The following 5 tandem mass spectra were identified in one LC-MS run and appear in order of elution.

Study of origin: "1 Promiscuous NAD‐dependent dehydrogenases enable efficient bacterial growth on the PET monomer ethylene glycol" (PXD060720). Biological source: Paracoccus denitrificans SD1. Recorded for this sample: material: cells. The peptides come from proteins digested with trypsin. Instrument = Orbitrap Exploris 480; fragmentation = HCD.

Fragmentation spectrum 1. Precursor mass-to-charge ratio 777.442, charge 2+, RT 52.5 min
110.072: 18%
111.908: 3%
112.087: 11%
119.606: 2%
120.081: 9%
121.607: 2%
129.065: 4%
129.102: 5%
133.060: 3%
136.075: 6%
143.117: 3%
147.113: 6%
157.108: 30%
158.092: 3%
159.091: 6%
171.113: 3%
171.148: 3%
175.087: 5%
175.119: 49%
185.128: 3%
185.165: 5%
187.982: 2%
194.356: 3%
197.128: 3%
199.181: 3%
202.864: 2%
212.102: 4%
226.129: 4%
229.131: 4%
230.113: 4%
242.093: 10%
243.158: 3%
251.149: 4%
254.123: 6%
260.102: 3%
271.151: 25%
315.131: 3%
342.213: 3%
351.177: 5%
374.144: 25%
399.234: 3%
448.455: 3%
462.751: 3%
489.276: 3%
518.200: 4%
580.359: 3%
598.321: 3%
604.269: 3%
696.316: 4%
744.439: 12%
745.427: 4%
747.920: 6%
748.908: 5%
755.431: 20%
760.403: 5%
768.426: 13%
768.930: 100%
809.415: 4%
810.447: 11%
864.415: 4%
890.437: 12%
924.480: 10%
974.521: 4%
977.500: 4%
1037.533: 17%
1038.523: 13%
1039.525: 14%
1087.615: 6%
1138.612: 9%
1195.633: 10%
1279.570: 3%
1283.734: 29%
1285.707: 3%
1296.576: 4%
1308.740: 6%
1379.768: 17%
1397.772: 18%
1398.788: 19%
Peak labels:
m/z 112.09: R-NH3 immonium
m/z 143.12: int(GL-CO)
m/z 157.11: y1-H2O
m/z 158.09: y1-NH3
m/z 171.11: int(GL)
m/z 175.12: y1
m/z 185.13: int(LA)
m/z 197.13: int(PV)
m/z 212.10: int(NP)
m/z 229.13: y2-NH3
m/z 243.16: a2
m/z 254.12: b2-NH3
m/z 271.15: b2
m/z 342.21: y3-NH3
m/z 351.18: b3-NH3
m/z 399.23: y4-NH3
m/z 462.75: b8 2+
m/z 580.36: b5
m/z 598.32: b11 2+
m/z 744.44: y7
m/z 768.43: precursor-H2O 2+
m/z 768.93: precursor-NH3 2+
m/z 810.45: b7
m/z 924.48: b8
m/z 974.52: y9
m/z 1087.62: y10
m/z 1138.61: b10
m/z 1195.63: b11
m/z 1283.73: y12
m/z 1308.74: b12
m/z 1379.77: b13
m/z 1397.77: y13
m/z 1398.79: y13 M+1
Top candidate: RNPVLTENLTGLAR
Confidence: very strong, 99%
Elemental formula: C66H116N22O21
Theoretical neutral mass: 1552.8685 Da
Protein match: Adenylosuccinate lyase (Pden_4463, A1BAI3)
Precursor neutral mass: 1552.869 Da
Order not shown by the fragments: P3-V4, T6-E7, L9-T10

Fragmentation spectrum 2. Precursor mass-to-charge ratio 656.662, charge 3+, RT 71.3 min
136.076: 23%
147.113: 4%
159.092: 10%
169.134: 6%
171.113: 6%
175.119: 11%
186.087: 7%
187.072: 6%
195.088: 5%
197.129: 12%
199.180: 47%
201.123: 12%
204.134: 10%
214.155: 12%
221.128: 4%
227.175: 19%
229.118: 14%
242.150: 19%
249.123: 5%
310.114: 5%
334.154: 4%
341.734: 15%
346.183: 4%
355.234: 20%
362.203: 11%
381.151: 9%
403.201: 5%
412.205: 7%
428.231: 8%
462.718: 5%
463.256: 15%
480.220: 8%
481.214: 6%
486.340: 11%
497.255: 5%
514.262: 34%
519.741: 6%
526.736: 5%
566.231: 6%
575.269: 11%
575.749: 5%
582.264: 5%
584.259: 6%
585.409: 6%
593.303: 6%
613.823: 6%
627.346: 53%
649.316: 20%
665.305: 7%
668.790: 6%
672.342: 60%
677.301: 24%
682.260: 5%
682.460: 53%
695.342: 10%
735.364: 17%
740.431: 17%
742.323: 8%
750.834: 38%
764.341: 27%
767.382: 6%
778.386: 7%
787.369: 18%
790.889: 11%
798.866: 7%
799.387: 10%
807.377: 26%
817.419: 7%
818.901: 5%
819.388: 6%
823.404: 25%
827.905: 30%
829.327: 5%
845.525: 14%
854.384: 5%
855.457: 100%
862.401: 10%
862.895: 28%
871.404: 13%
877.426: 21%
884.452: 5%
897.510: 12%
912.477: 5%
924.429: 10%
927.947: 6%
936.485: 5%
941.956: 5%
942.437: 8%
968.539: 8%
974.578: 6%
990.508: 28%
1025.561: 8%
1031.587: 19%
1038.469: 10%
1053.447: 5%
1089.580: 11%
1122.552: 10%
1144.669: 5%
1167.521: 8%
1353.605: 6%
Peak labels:
m/z 159.09: W immonium
m/z 175.12: y1
m/z 199.18: a2
m/z 227.18: b2
m/z 346.18: y3
m/z 355.23: b3
m/z 381.15: int(ENH)
m/z 462.72: y8 2+
m/z 519.74: y9 2+
m/z 575.75: y10-NH3 2+
m/z 584.26: y10 2+
m/z 668.79: y11-NH3 2+
m/z 672.34: y6
m/z 677.30: y11 2+
m/z 742.32: y12-NH3 2+
m/z 750.83: y12 2+
m/z 787.37: y7
m/z 798.87: y13-NH3 2+
m/z 807.38: y13 2+
m/z 862.40: y14-H2O 2+
m/z 862.90: y14-NH3 2+
m/z 871.40: y14 2+
m/z 924.43: y8
m/z 927.95: y15 2+
m/z 1038.47: y9
m/z 1167.52: y10
Top candidate: LLQIFWENHDPTQGNR
Confidence: very strong, 99%
Elemental formula: C88H130N26O26
Theoretical neutral mass: 1966.9650 Da
Protein match: Peptide methionine sulfoxide reductase MsrA (msrA, A1AZN9)
Precursor neutral mass: 1966.964 Da
Order not shown by the fragments: P11-Q13, G14-N15
Probably mixed in: LREDILDLGQADGHVLIDGETGTGK [z=4] - y1 147.11, y2 204.13, y4 362.20, b4 514.26, b5 627.35, y7 649.32, b6 740.43, y8 764.34, b7 855.46, y9 877.43, b8 968.54, y10 990.51, b9 1025.56, y11 1089.58

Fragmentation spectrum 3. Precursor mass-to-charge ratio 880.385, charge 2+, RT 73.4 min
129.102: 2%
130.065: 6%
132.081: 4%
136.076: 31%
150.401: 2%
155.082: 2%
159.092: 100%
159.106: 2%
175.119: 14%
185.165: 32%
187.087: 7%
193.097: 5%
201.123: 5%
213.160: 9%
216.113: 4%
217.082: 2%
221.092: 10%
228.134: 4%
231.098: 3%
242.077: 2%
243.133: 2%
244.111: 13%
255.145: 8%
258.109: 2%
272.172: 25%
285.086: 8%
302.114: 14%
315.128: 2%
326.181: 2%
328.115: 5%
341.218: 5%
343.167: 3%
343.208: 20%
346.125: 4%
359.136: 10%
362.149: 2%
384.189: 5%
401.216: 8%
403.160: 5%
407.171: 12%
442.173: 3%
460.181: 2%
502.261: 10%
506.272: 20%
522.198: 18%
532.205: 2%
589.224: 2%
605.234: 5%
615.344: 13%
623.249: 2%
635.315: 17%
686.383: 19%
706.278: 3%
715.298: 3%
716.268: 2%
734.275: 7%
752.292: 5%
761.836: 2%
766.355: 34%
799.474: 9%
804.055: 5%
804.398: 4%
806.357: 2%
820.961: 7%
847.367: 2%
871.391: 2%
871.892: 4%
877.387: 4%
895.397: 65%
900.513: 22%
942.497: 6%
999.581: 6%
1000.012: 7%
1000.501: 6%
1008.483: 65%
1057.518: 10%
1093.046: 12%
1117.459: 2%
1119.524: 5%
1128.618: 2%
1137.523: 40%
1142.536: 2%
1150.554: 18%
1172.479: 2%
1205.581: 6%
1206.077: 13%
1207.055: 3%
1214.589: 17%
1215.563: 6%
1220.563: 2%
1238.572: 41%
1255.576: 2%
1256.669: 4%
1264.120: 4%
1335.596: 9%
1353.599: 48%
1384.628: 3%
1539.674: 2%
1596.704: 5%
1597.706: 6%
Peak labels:
m/z 136.08: Y immonium
m/z 159.09: W immonium
m/z 175.12: y1
m/z 193.10: a2
m/z 217.08: int(DT)
m/z 221.09: b2
m/z 231.10: int(TE)
m/z 243.13: int(EI)
m/z 255.15: y2-NH3
m/z 272.17: y2
m/z 302.11: int(WD)
m/z 326.18: y3-NH3
m/z 328.12: int(DTE-H2O)
m/z 343.21: y3
m/z 346.13: int(DTE)
m/z 359.14: int(GWD)
m/z 403.16: int(WDT)
m/z 407.17: b3
m/z 460.18: int(GWDT)
m/z 506.27: y4
m/z 522.20: b4
m/z 532.21: int(WDTE)
m/z 605.23: b5-H2O
m/z 623.25: b5
m/z 635.32: y5
m/z 734.28: b6-H2O
m/z 752.29: b6
m/z 761.84: y12-NH3 2+
m/z 766.36: y6
m/z 847.37: b7-H2O
m/z 877.39: y7-H2O
m/z 895.40: y7
m/z 1008.48: y8
m/z 1119.52: y9-H2O
m/z 1137.52: y9
m/z 1220.56: y10-H2O
m/z 1238.57: y10
m/z 1335.60: y11-H2O
m/z 1353.60: y11
m/z 1539.67: y12
m/z 1596.70: y13
m/z 1597.71: y13 M+1
Top candidate: YGWDTEIEMEYAPR
Confidence: very strong, 99%
Elemental formula: C79H110N18O26S
Theoretical neutral mass: 1758.7559 Da
Protein match: Iron-regulated ABC transporter membrane component SufB (Pden_3964, A1B936)
Precursor neutral mass: 1758.755 Da
Order not shown by the fragments: none
Probably mixed in: IVQDADDQDRVEQEVTLALTPER [z=3] - b2 213.16, b3 341.22, y3 401.22, y4 502.26, y5 615.34, y6 686.38, y8 900.51, y9 999.58, b12 1384.63

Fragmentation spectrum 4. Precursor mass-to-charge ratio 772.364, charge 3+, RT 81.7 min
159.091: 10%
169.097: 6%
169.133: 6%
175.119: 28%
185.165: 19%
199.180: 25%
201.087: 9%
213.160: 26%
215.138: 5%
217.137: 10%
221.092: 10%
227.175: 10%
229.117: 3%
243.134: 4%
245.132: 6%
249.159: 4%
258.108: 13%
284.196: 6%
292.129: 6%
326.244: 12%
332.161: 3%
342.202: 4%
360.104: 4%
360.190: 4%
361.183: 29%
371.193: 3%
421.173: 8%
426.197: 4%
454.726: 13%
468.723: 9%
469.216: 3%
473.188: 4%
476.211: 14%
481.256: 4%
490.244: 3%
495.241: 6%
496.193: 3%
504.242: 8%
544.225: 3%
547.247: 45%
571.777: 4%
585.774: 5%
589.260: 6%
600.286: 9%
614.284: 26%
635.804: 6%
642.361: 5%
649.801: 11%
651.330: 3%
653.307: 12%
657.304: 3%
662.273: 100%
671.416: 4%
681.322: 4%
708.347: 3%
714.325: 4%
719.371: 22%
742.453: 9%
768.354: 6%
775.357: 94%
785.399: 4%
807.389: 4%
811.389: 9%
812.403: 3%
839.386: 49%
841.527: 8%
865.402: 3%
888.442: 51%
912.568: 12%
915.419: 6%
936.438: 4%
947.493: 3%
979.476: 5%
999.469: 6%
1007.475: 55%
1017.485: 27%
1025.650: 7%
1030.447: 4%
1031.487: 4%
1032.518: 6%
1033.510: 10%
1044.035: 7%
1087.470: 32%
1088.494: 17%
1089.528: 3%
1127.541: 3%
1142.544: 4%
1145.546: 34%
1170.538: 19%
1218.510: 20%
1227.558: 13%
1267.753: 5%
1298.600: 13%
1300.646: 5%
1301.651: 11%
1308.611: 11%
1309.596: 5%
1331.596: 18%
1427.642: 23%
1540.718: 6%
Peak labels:
m/z 159.09: W immonium
m/z 169.10: int(PA)
m/z 175.12: y1
m/z 185.17: int(LV-CO)
m/z 199.18: int(LI-CO)
m/z 201.09: int(AE)
m/z 213.16: int(LV)
m/z 215.14: int(EL-CO)
m/z 217.14: a2
m/z 221.09: int(YG)
m/z 227.18: int(LI)
m/z 229.12: int(ID)
m/z 243.13: int(EL)
m/z 245.13: b2
m/z 258.11: int(GAE)
m/z 292.13: int(AYG)
m/z 332.16: int(PAY)
m/z 342.20: int(LID)
m/z 361.18: y3
m/z 371.19: int(GAEL)
m/z 421.17: int(YGAE)
m/z 468.72: b8 2+
m/z 476.21: y4
m/z 481.26: b4
m/z 495.24: b9-H2O 2+
m/z 496.19: int(HGDW)
m/z 504.24: b9 2+
m/z 547.25: y5
m/z 585.77: b10 2+
m/z 589.26: int(PAYGAE)
m/z 614.28: b11 2+
m/z 649.80: b12 2+
m/z 653.31: b6
m/z 662.27: y6
m/z 681.32: y13-H2O 2+
m/z 714.33: b13 2+
m/z 775.36: y7
m/z 811.39: a7
m/z 839.39: b7
m/z 888.44: y8
m/z 936.44: b8
m/z 979.48: a9
m/z 999.47: y9-H2O
m/z 1007.48: b9
m/z 1017.49: y9
m/z 1127.54: y11-H2O
m/z 1142.54: a10
m/z 1145.55: y11
m/z 1170.54: b10
m/z 1227.56: b11
m/z 1298.60: b12
m/z 1308.61: y12
m/z 1427.64: b13
m/z 1540.72: b14
Top candidate: MLVHGDWPAYGAELIDADADR
Confidence: very strong, 99%
Elemental formula: C102H151N27O33S
Theoretical neutral mass: 2314.0688 Da
Protein match: Valine--tRNA ligase (valS, A1B4H8)
Precursor neutral mass: 2314.070 Da
Order not shown by the fragments: M1-L2, V3-H4, G5-D6, A19-D20

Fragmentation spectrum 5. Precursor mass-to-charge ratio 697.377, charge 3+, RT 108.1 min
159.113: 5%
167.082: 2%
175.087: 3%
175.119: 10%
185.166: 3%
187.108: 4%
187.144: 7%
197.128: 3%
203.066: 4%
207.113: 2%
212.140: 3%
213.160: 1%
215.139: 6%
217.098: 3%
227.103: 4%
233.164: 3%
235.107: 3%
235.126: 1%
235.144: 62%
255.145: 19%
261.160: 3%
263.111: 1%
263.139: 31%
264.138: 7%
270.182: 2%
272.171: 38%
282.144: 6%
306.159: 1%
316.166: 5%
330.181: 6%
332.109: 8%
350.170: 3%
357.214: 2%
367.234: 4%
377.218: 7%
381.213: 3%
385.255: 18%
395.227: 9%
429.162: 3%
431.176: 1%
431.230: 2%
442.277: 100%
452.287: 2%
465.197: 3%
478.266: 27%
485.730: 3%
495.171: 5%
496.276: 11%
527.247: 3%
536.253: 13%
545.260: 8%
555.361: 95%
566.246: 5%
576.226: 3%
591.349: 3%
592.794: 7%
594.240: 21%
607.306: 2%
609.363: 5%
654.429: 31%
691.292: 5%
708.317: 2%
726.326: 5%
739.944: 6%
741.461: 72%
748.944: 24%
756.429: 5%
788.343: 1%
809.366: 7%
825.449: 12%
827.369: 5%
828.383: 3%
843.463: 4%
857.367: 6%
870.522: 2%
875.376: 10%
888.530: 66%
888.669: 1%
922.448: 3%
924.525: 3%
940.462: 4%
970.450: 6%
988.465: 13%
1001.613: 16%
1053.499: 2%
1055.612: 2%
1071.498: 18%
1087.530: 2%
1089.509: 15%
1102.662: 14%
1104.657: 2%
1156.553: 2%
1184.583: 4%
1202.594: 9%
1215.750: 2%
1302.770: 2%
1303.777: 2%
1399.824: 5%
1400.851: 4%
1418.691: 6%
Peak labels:
m/z 159.11: int(VS-CO)
m/z 175.12: y1
m/z 185.17: int(VI-CO)
m/z 187.11: int(VS)
m/z 187.14: int(IT-CO)
m/z 197.13: int(IT-H2O)
m/z 203.07: int(SD)
m/z 207.11: int(FS-CO)
m/z 213.16: int(VI)
m/z 215.14: int(IT)
m/z 217.10: int(FS-H2O)
m/z 227.10: int(EP)
m/z 233.16: int(LF-CO)
m/z 235.11: int(FS)
m/z 235.14: a2
m/z 255.15: y2-NH3
m/z 261.16: int(LF)
m/z 263.14: b2
m/z 270.18: int(VIG)
m/z 272.17: y2
m/z 282.14: int(PPS)
m/z 332.11: int(SDE)
m/z 350.17: b3
m/z 357.21: int(SVIG)
m/z 385.26: y3
m/z 395.23: int(PPSI)
m/z 429.16: int(SDEP)
m/z 431.18: int(VSDE)
m/z 442.28: y4
m/z 465.20: b4
m/z 496.28: int(PPSIT)
m/z 555.36: y5
m/z 566.25: a5
m/z 576.23: b5-H2O
m/z 594.24: b5
m/z 609.36: int(PPSITL)
m/z 654.43: y6
m/z 691.29: b6
m/z 739.94: y14-H2O 2+
m/z 741.46: y7
m/z 748.94: y14 2+
m/z 788.34: b7
m/z 857.37: b8-H2O
m/z 870.52: y8-H2O
m/z 875.38: b8
m/z 888.53: y8
m/z 970.45: b9-H2O
m/z 988.47: b9
m/z 1001.61: y9
m/z 1071.50: b10-H2O
m/z 1089.51: b10
m/z 1102.66: y10
m/z 1184.58: b11-H2O
m/z 1202.59: b11
m/z 1215.75: y11
m/z 1302.77: y12
m/z 1303.78: y12 M+1
m/z 1399.82: y13
m/z 1418.69: b13-H2O
Top candidate: YVSDEPPSITLFSVIGIPR
Confidence: very strong, 99%
Elemental formula: C97H152N22O29
Theoretical neutral mass: 2089.1096 Da
Protein match: Lipoprotein (Pden_0431, A1AZ51)
Precursor neutral mass: 2089.109 Da
Order not shown by the fragments: Y1-V2